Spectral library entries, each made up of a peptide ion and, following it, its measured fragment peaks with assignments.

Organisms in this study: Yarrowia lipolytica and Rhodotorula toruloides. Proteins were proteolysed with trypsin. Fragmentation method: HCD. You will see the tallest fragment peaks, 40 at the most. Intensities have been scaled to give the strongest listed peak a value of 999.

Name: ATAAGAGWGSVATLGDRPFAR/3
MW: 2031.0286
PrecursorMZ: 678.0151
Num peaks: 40
136.075 27
145.095 40 a2+
155.080 84 b2-H2O+
173.090 67 b2+
175.118 28 y1+
178.309 26
181.095 25
226.117 220 b3-H2O+
244.127 46 b3+
283.139 25
287.169 26 a4+
315.164 42 b4+
354.175 60 b5-H2O+
372.186 32 b5+
377.233 34
425.213 46 b6-H2O+
482.232 26 b7-H2O+
490.276 28 y4+
596.973 28 y18+++
645.349 73 y12++
646.374 48 y5+
662.846 68
672.011 52 p-H2O+++
673.861 491 y13++
682.386 34
766.900 271 y14++
781.454 87
795.410 837 y15++
820.398 50
824.458 25
830.929 345 y16++
858.406 80
859.439 999 y17++
880.523 56
888.461 38
888.971 58
894.959 418 y18++
895.473 95
914.944 49
930.477 349 y19++
Conf.: 99%

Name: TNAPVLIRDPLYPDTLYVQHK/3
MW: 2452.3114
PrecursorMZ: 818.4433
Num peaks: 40
136.074 138 immonium Y
175.117 49
216.096 347 b2+
258.122 44
284.169 62 y2+
287.133 179 b3+
314.132 48 int(PDT)
412.230 52 y3+
487.297 89
511.295 42 y4+
541.784 63 y9-H2O++
550.789 381 y9++
581.852 43
616.340 398
632.323 118 y10++
674.361 129 y5+
677.380 50 b12++
694.421 54 int(PVLIRD)
723.069 111 y18+++
787.442 51 y6+
800.393 52
872.952 64 y14++
888.490 107 y7+
904.563 90
929.497 106 y15++
980.550 44 b9+
986.037 126 y16++
1003.520 58 y8+
1035.569 101 y17++
1067.621 122
1075.098 77 y18-H2O++
1084.099 999 y18++
1100.574 601 y9+
1119.616 269 y19++
1190.692 175 b11+
1263.633 72 y10+
1265.521 66
1325.765 43
1336.727 49 b12-NH3+
1353.751 269 b12+
Conf.: 99%

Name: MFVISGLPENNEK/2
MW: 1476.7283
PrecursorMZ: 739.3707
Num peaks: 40
129.102 115 y1-H2O+
136.075 209
141.101 292
147.112 117 y1+
157.133 296
169.097 277
178.323 518
185.127 152
251.121 443 a2+
279.115 715 b2+
378.184 657 b3+
389.130 118
504.243 103 y4+
654.828 851
689.816 158
696.359 146
703.352 471
713.310 144 y6-NH3+
721.347 189
729.872 208
730.337 976 y6+
733.061 110
803.429 204
804.426 320
818.430 98
843.419 102 y7+
886.964 103
900.443 508 y8+
971.438 113
987.474 999 y9+
1018.505 140
1019.515 221
1100.557 602 y10+
1199.625 266 y11+
1204.578 99
1205.597 148
1211.589 256
1291.626 142
1292.622 458
1308.645 782
Conf.: 99%